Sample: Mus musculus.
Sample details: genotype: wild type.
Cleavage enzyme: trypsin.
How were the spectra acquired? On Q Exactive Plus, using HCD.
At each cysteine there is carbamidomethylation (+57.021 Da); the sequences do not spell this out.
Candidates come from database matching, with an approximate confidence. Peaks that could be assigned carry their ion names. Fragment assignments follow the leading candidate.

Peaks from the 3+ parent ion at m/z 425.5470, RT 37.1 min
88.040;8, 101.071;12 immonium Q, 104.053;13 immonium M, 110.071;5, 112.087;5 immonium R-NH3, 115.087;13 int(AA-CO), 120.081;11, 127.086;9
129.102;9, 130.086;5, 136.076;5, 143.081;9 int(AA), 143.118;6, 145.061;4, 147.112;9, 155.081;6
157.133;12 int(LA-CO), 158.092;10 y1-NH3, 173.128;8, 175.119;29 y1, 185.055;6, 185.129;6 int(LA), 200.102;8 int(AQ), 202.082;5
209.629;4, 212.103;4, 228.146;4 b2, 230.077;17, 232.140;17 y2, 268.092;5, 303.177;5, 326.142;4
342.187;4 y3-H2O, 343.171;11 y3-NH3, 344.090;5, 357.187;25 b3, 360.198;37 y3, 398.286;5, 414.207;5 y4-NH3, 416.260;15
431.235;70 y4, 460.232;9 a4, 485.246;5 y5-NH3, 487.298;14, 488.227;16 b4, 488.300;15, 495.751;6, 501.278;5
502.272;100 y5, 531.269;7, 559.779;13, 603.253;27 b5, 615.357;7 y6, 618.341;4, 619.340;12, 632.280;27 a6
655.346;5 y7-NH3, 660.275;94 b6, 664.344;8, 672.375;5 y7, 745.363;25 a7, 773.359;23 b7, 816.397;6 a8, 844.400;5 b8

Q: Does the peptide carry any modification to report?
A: Yes, modified as follows: deamidation on N5.

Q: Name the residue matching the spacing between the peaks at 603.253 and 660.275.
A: The distance between the peaks is 57.022, which fits the residue mass of glycine (G), 57.021.

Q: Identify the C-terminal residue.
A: Arginine (R).

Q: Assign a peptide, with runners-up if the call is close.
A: RAEMN(+0.98)GLAAQGR [99%]

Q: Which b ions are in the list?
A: b2, b3, b4, b5, b6, b7 and b8.

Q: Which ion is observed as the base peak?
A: m/z 502.272 is identified as y5, representing the last 5 residues (AAQGR), charge 1+.

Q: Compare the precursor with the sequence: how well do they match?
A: Calculation gives m/z 425.5472, hence an error of -0.4 ppm.